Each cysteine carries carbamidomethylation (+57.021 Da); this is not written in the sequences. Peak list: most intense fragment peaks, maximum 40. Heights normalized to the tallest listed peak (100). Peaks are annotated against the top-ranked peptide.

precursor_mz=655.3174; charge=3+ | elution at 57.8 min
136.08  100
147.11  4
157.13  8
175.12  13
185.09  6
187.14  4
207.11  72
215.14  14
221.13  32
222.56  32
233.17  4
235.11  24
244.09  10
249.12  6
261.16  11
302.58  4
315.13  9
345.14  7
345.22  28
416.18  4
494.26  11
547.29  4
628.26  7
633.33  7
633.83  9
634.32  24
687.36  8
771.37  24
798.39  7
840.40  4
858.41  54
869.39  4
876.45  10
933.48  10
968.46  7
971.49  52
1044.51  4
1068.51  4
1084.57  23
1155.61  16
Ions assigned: 175.12 -> y1 +R, 345.22 -> y3 +LG, 547.29 -> y5 +SD, 634.32 -> y6 +S, 771.37 -> y7 +H, 858.41 -> y8 +S, 971.49 -> y9 +L, 1084.57 -> y10 +I, 1155.61 -> y11 +A, 235.11 -> b2 +AY, 840.40 -> y8-18, 633.33 -> y12-18(2+), 633.83 -> y12-17(2+), 207.11 -> a2, 244.09 -> int(DQ), 315.13 -> int(DQA), 345.14 -> int(TDQ), 416.18 -> int(TDQA), 136.08 -> imm(Y)
Plausible peptides:
  AYETTDQAILSHSSDLGR: 99%
Modified residues: none; Molecular formula: C82H130N24O32; Error: +1.1 ppm; Share of listed intensity explained: 71%; Protein match: protein-serine/threonine phosphatase (KK1_022968, A0A151T0P9); Position in protein: 76-93; Organism: Cajanus cajan; Measured neutral mass: 1962.930 Da

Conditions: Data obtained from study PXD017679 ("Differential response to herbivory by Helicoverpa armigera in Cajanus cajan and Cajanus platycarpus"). This one is from Cajanus cajan. Leaf protein extraction, FASP digestion with trypsin, C18 stage-tip cleanup, LC-MS/MS on Q Exactive HF. The sample: material: leaf. The protease here was trypsin. Spectrometer: Q Exactive HF.